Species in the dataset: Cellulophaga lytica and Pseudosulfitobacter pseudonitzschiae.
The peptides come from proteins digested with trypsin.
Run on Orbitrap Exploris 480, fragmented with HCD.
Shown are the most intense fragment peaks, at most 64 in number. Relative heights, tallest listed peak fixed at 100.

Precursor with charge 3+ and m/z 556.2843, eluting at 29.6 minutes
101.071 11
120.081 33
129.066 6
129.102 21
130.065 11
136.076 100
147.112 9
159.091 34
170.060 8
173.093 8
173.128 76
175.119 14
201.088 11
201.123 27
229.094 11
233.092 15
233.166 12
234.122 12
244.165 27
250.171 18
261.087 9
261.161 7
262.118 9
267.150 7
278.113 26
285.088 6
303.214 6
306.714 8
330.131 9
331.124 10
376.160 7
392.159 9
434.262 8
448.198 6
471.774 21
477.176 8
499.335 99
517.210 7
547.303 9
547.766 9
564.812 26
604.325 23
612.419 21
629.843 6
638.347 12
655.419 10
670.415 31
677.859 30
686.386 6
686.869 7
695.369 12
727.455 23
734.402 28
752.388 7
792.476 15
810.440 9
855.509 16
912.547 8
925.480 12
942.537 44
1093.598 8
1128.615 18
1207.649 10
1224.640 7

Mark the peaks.
136.076 [immonium Y], 499.335 [y4], 942.537 [y8], 159.091 [immonium W], 120.081 [immonium F], 278.113 [b2], 564.812 [y9^2], 471.774 [y8^2], 612.419 [y5], 1128.615 [y9], 250.171 [y4^2], 855.509 [y7], 175.119 [y1], 695.369 [y11^2], 234.122 [internal NF-CO], 638.347 [y10^2], 101.071 [immonium Q], 229.094 [internal NN], 331.124 [internal SQD], 261.087 [b2-NH3], 262.118 [internal NF], 392.159 [b3], 306.714 [y5^2], 376.160 [internal NNF], 752.388 [y12^2], 303.214 [y2], 448.198 [internal NFW]

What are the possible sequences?
YNNFWSQDIPVKR (secure, 99%)
Likely co-fragmented peptide: TVLFNSDVHVGLAAPK [z=3] - 147.112 [y1], 201.123 [b2], 244.165 [y2], 655.419 [y7], 792.476 [y8], 1093.598 [y11], 1207.649 [y12]